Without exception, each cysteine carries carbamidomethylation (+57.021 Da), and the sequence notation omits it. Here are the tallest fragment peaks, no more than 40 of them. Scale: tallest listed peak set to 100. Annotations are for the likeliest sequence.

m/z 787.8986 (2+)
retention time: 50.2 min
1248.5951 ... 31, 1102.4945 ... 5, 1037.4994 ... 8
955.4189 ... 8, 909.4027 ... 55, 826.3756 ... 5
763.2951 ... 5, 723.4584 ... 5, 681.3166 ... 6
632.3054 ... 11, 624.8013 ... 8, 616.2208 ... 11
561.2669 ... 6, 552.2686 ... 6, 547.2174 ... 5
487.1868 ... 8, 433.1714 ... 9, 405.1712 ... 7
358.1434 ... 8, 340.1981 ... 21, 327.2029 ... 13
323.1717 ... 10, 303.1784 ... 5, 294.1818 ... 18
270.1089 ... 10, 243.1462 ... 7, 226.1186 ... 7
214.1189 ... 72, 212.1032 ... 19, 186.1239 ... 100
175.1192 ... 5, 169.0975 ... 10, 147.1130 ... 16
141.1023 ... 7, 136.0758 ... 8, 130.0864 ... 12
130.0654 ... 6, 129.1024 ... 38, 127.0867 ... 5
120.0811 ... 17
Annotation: 147.1130 is y1+ | 294.1818 is y2+ | 552.2686 is y4+ | 681.3166 is y5+ | 909.4027 is y7+ | 1037.4994 is y8+ | 1248.5951 is y10+ | 624.8013 is y10++ | 214.1189 is b2+ | 327.2029 is b3+ | 129.1024 is y1-H2O+ | 130.0864 is y1-NH3+ | 632.3054 is b11-H2O++ | 186.1239 is a2+ | 212.1032 is PN internal | 243.1462 is NK internal | 340.1981 is PNK internal | 358.1434 is PME internal | 487.1868 is PMEE internal | 763.2951 is PMEEEF internal | 120.0811 is imm F
Ranking: {"NVLPNKPMEEEFK": "99%"}
Theoretical neutral mass: 1573.7810 Da | Error: +1.0 ppm | Bonds covered: 8 of 12 | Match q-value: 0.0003 | Source protein: Phosphatase/nucleotidase (TDE_0870, Q73PC9) | Neutral mass: 1573.783 Da

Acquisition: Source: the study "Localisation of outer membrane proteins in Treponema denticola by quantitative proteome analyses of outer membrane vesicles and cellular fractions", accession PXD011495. In terms of species, the sample is from Treponema denticola ATCC 35405. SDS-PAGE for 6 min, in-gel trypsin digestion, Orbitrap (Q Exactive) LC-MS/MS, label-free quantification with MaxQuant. Conditions of this sample: strain: ATCC 35405. The enzyme used for digestion was trypsin. MS2 spectra: HCD, acquired on Q Exactive.